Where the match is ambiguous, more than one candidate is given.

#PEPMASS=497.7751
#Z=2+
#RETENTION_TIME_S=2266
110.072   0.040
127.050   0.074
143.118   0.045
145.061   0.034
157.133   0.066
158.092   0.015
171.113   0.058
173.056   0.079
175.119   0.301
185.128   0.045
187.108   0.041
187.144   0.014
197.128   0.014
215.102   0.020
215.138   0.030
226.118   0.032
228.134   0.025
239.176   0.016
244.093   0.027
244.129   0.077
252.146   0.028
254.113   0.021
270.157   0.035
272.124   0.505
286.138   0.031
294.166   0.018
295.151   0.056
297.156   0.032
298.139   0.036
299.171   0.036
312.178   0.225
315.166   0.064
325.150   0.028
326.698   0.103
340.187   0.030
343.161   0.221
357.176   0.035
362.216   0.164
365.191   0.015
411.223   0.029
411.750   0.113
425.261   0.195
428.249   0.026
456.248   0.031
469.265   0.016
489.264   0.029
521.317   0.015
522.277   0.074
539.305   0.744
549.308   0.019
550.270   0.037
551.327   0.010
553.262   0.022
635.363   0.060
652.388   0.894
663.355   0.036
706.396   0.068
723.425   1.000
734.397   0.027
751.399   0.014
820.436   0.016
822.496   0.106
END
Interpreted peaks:
723.425	y6
652.388	y5
539.305	y4
272.124	b3
175.119	y1
312.178	y2
343.161	b4
425.261	y3
362.216	y6++
411.750	y7++
822.496	y7
326.698	y5++
173.056	b2
244.129	a3
522.277	y4-NH3
706.396	y6-NH3
157.133	int. AL-CO
315.166	a4
635.363	y5-NH3
171.113	int. VA
295.151	y2-NH3
143.118	int. VA-CO
185.128	int. AL
187.108	int. DV-CO
110.072	imm H
299.171	int. ALN
270.157	y4++
145.061	a2
456.248	b5
286.138	int. DVA
489.264	precursor-NH3++
325.150	b4-H2O
428.249	a5
228.134	int. LN
553.262	b6-NH3
254.113	b3-H2O
215.102	int. DV
294.166	y2-H2O
469.265	y8++
820.436	b8
365.191	int. NIH
158.092	y1-NH3
Top hit: GDVALNIHR
Estimated probability: 0.99
Competing matches: nothing close
Modified residues: none
Chemical formula: C42H71N15O13
Explained intensity: 91%
Bonds covered: 8 of 8

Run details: Material from Homo sapiens was analysed. Which fragmentation method? HCD.